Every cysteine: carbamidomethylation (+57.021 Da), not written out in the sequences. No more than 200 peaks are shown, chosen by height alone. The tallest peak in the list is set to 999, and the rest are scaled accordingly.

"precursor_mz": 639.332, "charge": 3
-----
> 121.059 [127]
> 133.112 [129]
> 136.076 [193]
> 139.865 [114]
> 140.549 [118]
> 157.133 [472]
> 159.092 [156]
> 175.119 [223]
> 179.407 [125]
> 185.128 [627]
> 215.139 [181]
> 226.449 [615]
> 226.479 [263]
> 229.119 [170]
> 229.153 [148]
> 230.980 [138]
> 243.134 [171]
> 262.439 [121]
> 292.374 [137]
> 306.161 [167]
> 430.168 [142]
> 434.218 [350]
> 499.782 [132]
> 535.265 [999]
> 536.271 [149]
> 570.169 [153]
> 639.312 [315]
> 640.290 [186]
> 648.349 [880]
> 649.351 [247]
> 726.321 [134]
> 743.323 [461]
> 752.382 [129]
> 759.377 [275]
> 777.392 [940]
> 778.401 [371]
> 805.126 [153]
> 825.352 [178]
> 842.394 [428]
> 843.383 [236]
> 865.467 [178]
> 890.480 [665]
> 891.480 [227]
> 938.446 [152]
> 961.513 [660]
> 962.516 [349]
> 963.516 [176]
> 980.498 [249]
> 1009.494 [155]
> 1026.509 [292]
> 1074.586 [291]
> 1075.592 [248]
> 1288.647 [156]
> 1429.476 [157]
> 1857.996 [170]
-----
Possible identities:
1. LAEAENDVLALELTQMR (very strong)
Calculated monoisotopic mass: 1914.9721 Da
Assignments:
ion	m/z
a2	157.133
y1	175.119
b2	185.128
internal-LT	215.139
internal-LE	243.134
y2	306.161
y3	434.218
y4	535.265
y4 iso1	536.271
y5	648.349
y5 iso1	649.351
b7	743.323
y6-18	759.377
y6	777.392
y6 iso1	778.401
b8	842.394
y7	890.480
y7 iso1	891.480
b9-17	938.446
y8	961.513
y8 iso1	962.516
y8 iso2	963.516
b10	1026.509

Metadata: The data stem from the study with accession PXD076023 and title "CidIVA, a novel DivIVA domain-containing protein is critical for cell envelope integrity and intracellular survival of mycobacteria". Sample details: organism: Mycobacterium smegmatis; material: cell lysate immunoprecipitate; treatment: anti-FLAG pull-down; time: 12 h growth. The peptides come from proteins digested with trypsin. Data were collected with HCD fragmentation on orbitrap.